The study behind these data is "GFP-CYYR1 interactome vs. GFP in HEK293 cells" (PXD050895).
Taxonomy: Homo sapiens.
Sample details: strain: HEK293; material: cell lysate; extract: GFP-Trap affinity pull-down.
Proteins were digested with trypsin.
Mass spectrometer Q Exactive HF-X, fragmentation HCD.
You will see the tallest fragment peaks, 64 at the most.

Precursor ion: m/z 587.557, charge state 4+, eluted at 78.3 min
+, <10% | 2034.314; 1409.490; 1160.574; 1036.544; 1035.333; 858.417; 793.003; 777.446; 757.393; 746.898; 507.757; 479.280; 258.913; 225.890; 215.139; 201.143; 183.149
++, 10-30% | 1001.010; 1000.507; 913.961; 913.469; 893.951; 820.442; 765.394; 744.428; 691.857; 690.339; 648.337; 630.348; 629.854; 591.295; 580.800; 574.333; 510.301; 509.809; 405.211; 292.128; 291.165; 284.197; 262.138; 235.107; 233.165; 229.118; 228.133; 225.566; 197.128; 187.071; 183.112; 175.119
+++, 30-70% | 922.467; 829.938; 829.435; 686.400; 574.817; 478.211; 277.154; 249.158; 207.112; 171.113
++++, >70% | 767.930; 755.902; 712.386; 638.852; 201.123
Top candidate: IYAGVGEFSFEEIRAEVFRK (confidence 99%)
Molecular formula: C109H163N27O31
Theoretical neutral mass: 2346.2008 Da
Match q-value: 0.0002
Measured neutral mass: 2346.199 Da
Matched peaks:
- 755.902: y12++
- 712.386: y11++
- 638.852: y10++
- 201.123: EV-CO internal
- 829.938: y13++ isotope
- 249.158: a2
- 829.435: y13++
- 922.467: y15++
- 207.112: YA-CO internal
- 277.154: b2
- 574.333: y9++
- 229.118: EV internal
- 235.107: YA internal
- 509.809: y8++
- 913.961: y15-NH3++
- 648.337: y16+++
- 187.071: GE internal
- 1001.010: y17++ isotope
- 690.339: b7
- 913.469: y15-H2O++
- 893.951: y14++
- 292.128: YAG internal
- 1000.507: y17++
- 228.133: AGV internal
- 405.211: b4
- 746.898: y12-H2O++